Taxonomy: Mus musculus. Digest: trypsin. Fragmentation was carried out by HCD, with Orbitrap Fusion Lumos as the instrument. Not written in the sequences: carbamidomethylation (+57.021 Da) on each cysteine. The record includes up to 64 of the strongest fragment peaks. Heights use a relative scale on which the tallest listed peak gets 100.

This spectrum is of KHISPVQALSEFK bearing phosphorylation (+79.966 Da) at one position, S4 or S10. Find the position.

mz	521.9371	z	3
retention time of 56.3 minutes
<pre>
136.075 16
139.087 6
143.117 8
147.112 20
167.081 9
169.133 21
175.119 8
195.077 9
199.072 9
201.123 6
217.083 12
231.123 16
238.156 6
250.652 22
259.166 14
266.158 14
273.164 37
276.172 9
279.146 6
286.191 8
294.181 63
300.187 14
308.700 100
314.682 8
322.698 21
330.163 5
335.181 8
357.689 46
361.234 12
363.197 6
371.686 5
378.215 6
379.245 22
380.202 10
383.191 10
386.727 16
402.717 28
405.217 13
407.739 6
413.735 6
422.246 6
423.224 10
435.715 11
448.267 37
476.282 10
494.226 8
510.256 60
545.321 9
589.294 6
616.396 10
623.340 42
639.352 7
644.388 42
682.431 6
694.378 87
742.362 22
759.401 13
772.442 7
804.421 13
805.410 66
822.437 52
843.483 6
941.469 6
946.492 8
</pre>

The modified site is S4, giving KHIS[Phospho]PVQALSEFK. Judged by y4 at 510.256, y6 at 694.378 and y7 at 822.437, the fit is to S4 and not to S10.

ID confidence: 0.99
Ions assigned: y1 = 147.112 | int SE-H2O = 199.072 | int LS = 201.123 | int SE = 217.083 | b2 = 266.158 | b5-H3PO4^2+ = 273.164 | y2-H2O = 276.172 | y2 = 294.181 | b6-H3PO4^2+ = 322.698 | b3-H2O = 361.234 | b6^2+ = 371.686 | b3 = 379.245 | b7-H3PO4^2+ = 386.727 | y7-H2O^2+ = 402.717 | y3-H2O = 405.217 | b8-H3PO4^2+ = 422.246 | y3 = 423.224 | b7^2+ = 435.715 | b4-H3PO4 = 448.267 | y4 = 510.256 | b5-H3PO4 = 545.321 | y5 = 623.340 | b6-H3PO4 = 644.388 | y6 = 694.378 | b6 = 742.362 | b7-H3PO4 = 772.442 | y7-H2O = 804.421 | y7-NH3 = 805.410 | y7 = 822.437 | b8-H3PO4 = 843.483 | b8 = 941.469